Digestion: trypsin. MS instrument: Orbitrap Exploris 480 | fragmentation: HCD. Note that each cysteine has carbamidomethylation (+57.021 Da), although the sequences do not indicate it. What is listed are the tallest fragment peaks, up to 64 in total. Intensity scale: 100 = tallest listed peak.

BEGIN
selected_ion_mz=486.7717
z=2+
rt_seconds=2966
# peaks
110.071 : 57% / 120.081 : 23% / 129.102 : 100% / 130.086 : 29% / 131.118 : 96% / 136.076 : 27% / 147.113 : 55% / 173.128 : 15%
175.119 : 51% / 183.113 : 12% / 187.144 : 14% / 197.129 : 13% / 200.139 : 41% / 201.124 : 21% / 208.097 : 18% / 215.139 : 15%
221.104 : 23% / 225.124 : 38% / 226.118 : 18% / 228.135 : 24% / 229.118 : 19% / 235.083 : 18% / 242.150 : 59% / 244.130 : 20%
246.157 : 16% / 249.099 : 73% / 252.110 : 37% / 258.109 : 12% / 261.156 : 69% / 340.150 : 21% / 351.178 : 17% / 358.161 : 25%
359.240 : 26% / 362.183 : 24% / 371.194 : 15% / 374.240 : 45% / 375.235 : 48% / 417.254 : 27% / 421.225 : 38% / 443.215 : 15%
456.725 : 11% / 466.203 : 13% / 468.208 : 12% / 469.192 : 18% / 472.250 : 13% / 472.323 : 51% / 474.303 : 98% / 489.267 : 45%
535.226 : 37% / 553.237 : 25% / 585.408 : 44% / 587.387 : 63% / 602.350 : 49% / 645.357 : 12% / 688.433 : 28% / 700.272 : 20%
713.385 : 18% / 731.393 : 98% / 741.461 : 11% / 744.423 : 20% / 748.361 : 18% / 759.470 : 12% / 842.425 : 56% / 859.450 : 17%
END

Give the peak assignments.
{"y1 +K": 147.113, "y2 +N": 261.156, "y3 +L": 374.240, "y4 +D": 489.267, "y5 +L": 602.350, "y6 +E": 731.393, "y7 +Q": 859.450, "b2 +LQ": 242.150, "b3 +E": 371.194, "y1-H2O": 129.102, "y1-NH3": 130.086, "y2-NH3": 244.130, "y6-H2O": 713.385, "y7-NH3": 842.425, "y7-H2O++": 421.225, "b2-NH3": 225.124, "int(ELD-H2O)": 340.150, "int(ELD)": 358.161}

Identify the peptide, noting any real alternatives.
{"LQELDLNK": "99%"}

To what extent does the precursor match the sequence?
The m/z should be 486.7717 in theory, so the error is +0.1 ppm.

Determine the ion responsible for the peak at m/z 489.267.
The signal at m/z 489.267 is annotated y4: the last 4 residues (DLNK), charge 1+.

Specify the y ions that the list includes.
y1, y2, y3, y4, y5, y6 and y7.

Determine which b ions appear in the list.
b2 and b3.